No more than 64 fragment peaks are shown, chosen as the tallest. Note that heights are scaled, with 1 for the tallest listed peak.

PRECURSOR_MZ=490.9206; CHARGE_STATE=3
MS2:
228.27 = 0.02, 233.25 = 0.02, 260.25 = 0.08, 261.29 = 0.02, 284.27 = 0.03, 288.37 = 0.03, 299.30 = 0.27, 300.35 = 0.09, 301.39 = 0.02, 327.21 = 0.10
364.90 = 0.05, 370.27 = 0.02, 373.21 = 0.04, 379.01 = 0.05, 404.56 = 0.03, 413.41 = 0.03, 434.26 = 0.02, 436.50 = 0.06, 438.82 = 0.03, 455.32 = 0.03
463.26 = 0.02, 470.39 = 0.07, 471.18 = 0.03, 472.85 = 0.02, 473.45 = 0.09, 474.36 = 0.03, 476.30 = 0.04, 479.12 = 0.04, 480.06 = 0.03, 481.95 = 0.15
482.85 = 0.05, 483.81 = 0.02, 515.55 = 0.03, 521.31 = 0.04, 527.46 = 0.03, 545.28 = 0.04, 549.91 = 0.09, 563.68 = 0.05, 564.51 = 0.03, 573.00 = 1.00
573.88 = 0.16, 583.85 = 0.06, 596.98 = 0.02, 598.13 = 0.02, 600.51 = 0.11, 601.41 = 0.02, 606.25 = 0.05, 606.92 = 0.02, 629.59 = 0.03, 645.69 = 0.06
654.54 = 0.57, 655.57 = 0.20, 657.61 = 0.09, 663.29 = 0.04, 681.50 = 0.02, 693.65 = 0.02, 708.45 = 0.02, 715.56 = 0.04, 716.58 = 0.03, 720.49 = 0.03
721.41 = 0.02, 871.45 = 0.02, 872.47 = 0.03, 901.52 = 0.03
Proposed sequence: YYDKDADLNIIK, probability 99%
Monoisotopic mass: 1469.7402 Da
Matched intensity: 51%
Labelled peaks: y2 260.25, y3 373.21, y5 600.51, y6 715.56, y8 901.52, y9++ 515.55, y10++ 573.00, y11++ 654.54, b2 327.21, b7 871.45, b9++ 549.91, a2 299.30, y5 13C 601.41

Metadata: Species in the dataset: Bathymodiolus thermophilus and Bathymodiolus azoricus. Recorded for this sample: material: gill tissue. The protease here was trypsin. Fragment m/z values are accurate only to about 0.5.